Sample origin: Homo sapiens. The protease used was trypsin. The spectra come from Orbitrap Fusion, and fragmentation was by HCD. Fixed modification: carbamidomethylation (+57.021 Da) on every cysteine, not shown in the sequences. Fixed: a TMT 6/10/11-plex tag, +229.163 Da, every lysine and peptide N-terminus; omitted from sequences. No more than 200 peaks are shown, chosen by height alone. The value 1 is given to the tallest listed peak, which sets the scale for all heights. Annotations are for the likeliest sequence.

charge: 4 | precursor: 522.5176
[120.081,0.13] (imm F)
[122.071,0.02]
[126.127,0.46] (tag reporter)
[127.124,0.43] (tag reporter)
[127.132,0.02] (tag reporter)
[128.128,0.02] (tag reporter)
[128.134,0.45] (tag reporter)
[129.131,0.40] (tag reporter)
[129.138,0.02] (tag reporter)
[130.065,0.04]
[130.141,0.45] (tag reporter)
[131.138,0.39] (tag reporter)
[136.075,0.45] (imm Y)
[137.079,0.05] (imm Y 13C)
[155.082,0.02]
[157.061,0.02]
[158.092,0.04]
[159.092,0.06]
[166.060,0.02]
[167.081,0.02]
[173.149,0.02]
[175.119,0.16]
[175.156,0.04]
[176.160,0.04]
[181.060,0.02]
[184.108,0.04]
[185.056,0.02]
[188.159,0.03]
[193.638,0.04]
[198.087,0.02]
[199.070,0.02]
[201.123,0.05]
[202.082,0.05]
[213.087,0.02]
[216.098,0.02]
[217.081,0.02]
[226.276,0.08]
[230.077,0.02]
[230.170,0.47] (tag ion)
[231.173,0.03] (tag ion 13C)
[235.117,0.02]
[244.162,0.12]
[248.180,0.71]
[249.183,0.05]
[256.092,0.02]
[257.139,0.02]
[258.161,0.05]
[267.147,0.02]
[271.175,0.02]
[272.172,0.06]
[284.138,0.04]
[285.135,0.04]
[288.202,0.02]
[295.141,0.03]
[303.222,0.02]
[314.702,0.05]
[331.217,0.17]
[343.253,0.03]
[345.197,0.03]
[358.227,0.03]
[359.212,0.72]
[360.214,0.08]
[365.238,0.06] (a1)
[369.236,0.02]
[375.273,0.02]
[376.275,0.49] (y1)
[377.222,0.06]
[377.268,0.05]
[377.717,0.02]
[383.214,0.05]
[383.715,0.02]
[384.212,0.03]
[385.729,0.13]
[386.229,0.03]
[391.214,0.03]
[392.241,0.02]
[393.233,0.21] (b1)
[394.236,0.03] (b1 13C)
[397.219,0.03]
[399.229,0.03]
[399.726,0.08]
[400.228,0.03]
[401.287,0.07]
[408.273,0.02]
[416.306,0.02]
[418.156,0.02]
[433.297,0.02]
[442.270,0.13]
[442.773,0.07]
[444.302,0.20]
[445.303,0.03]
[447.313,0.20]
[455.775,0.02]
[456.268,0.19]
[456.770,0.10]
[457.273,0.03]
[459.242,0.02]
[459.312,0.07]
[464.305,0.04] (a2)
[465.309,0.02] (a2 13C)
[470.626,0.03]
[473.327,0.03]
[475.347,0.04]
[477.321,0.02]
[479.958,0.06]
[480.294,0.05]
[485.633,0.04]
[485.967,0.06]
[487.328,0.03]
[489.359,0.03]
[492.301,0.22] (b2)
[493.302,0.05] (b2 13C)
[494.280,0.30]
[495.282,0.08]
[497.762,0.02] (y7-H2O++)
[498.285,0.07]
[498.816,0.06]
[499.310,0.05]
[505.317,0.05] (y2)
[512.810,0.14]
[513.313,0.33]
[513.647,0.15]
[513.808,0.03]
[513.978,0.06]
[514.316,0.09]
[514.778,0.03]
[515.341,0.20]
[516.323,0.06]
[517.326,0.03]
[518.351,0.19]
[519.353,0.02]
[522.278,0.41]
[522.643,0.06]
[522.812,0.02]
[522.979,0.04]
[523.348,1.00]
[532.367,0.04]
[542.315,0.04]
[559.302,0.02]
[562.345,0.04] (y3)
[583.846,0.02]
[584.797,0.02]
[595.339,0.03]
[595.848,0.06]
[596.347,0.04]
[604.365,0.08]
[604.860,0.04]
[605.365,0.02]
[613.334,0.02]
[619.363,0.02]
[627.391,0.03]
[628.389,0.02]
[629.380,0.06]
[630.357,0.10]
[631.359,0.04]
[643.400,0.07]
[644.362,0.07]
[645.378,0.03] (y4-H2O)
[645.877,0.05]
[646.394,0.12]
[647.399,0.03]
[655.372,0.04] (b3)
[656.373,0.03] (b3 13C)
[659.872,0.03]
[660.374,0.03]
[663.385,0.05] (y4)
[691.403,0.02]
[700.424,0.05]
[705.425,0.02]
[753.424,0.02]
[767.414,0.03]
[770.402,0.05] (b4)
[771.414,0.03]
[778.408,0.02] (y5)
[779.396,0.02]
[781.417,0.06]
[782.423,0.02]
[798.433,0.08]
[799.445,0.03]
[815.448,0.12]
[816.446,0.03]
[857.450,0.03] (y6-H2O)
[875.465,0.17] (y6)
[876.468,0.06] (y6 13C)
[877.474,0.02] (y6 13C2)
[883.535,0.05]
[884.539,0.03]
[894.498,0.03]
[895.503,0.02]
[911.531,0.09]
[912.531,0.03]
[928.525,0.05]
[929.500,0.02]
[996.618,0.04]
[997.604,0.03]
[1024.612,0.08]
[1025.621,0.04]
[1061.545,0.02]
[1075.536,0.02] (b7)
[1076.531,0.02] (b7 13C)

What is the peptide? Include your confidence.
1. YVYDSAFHPDTGEK [firm, 99%]

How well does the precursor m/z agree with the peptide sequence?
The m/z should be 522.5176 in theory, so the error is 0.0 ppm.